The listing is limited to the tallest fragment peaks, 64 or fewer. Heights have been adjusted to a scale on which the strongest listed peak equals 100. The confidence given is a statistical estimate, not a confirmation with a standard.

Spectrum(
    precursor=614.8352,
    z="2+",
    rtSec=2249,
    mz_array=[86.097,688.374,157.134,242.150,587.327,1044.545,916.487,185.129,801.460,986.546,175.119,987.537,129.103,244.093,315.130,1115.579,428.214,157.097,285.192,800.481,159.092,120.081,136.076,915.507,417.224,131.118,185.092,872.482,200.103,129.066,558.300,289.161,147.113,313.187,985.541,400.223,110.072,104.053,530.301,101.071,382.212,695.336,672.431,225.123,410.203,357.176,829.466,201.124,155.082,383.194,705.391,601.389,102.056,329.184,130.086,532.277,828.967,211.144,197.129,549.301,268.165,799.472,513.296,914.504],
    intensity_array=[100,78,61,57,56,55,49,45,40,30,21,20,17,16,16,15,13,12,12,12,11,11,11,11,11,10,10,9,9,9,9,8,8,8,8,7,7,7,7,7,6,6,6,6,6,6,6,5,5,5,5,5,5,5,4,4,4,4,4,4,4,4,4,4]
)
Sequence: LAGADLTGLQNR
Assignment confidence: firm, 99%
Formula: C51H89N17O18
Mass error: -1.1 ppm
Protein's organism: Frankia alni
Precursor neutral mass: 1227.656 Da
Peak identities: imm(L/I) (86.097); imm(Q) (101.071); int. AG (129.066); a2 (157.134); y1 (175.119); b2 (185.129); int. AGA (200.103); b3 (242.150); int. GAD (244.093); a4 (285.192); y2 (289.161); b4 (313.187); int. AGAD (315.130); int. GADL (357.176); b5-H2O (410.203); y3 (417.224); b5 (428.214); y4 (530.301); y11^2 (558.300); y5 (587.327); y6 (688.374); y7 (801.460); y8 (916.487); y10 (1044.545); y11 (1115.579)

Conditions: The sample was sourced from Frankia alni ACN14a. Experimental condition: strain: ACN14a. Cleaved with trypsin. Mass spectrometer used: Q Exactive.